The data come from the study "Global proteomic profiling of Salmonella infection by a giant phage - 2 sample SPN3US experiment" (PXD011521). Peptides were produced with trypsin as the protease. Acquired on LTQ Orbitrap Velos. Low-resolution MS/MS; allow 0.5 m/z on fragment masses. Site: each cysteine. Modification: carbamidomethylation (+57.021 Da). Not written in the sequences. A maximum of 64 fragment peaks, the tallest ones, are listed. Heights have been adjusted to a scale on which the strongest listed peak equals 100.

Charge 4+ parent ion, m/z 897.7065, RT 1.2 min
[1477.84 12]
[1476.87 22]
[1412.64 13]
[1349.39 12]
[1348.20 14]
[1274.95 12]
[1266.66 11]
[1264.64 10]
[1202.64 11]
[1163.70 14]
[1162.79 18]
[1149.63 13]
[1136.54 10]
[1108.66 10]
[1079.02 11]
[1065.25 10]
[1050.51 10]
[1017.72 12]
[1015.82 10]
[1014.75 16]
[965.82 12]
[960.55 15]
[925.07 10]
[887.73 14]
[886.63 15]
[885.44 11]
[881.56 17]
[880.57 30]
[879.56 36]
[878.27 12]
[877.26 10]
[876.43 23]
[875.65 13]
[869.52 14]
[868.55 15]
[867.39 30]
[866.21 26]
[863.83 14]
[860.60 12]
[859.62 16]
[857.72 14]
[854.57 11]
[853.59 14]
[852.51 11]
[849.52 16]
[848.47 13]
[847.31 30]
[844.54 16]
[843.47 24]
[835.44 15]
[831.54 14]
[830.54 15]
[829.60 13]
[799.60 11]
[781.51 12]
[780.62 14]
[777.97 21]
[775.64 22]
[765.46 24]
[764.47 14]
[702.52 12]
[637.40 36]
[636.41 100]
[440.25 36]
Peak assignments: y4 (440.25), y6 +PV (636.41), y7 +Q (764.47), y15²⁺ (843.47), y17²⁺ +DE (965.82), y21²⁺ (1162.79), y21³⁺ (775.64), b12 (1264.64), b20²⁺ (1079.02), b25²⁺ (1348.20), b26²⁺ +E (1412.64), b27²⁺ +Q (1476.87), y8-NH3 (876.43), y6+i (637.40), y8-NH3+i (877.26)
ID: FTNSAVVETVDTPVVVDEPR[Deamidated]PVENVEQPVPAPR
Posterior probability: 0.70
Alternative assignments: FTNSAVVETVDTPVVVDEPRPVEN[Deamidated]VEQPVPAPR, 0.10
Precursor neutral mass: 3586.797 Da